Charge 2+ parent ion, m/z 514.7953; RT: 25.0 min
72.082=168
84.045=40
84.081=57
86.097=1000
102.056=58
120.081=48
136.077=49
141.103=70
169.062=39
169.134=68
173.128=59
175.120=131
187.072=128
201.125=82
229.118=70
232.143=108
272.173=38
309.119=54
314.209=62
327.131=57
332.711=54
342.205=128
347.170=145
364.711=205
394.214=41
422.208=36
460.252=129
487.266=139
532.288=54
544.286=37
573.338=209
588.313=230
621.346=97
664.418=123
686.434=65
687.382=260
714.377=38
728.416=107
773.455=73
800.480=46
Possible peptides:
* [Formyl]-TVIVTPSQR - moderate, 80%
Measured neutral mass: 1027.576 Da
Assignments: 175.120 -> y1 | 487.266 -> y4 | 588.313 -> y5 | 687.382 -> y6 | 229.118 -> b2 | 342.205 -> b3 | 102.056 -> a1 | 201.125 -> a2 | 314.209 -> a3 | 72.082 -> immonium V | 84.045 -> immonium Q-NH3 | 86.097 -> immonium L/I

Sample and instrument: The sample was taken from Homo sapiens. The sample: material: kidney biopsy, formalin-fixed paraffin-embedded; clinical group: focal segmental glomerulosclerosis (children). The digest was prepared with trypsin. Precursors were fragmented using HCD; instrument: Q Exactive HF.